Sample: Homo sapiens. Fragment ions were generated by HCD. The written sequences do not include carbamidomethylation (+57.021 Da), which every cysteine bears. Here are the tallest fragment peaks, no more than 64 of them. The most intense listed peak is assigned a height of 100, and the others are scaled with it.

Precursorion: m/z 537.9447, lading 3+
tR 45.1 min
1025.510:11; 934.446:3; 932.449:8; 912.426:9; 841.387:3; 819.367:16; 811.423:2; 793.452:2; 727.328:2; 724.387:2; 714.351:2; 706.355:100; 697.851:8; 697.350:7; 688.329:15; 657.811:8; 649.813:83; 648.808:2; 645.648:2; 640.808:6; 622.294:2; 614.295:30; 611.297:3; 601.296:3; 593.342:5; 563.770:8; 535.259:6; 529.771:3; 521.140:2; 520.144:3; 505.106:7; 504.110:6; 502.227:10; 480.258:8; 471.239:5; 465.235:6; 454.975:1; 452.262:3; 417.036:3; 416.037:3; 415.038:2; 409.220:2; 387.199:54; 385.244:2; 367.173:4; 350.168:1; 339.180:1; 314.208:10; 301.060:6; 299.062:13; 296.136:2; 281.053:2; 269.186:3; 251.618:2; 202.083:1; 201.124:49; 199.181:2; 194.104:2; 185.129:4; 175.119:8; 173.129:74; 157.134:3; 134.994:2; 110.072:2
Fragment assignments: y1 = 175.119, y3 = 387.199, y3++ = 194.104, y4 = 502.227, y4++ = 251.618, y5 = 601.296, y6 = 688.329, y7 = 819.367, y8 = 932.449, y9++ = 535.259, y10++ = 563.770, y11++ = 614.295, y12++ = 649.813, y13++ = 706.355, y13+++ = 471.239, b2 = 201.124, b3 = 314.208, b4 = 385.244, b8 = 793.452, y12-H2O++ = 640.808, y13-H2O++ = 697.350, a2 = 173.129, int. IA-CO = 157.134, int. IA = 185.129, int. TGH = 296.136, int. ATGH = 367.173, int. TGHL = 409.220, imm H = 110.072, y13-H2O++ isotope = 697.851
Sequence: SLIATGHLMSVDPDR
Reliability: confident, 99%
Other possibilities: n/a
Elemental formula: C68H114N20O23S; Calculated mass: 1610.8086 Da; Error: +2.2 ppm; Intensity explained: 80%; Backbone bonds with an ion: 12 of 14; Protein's organism: Homo sapiens; Precursor neutral mass: 1610.812 Da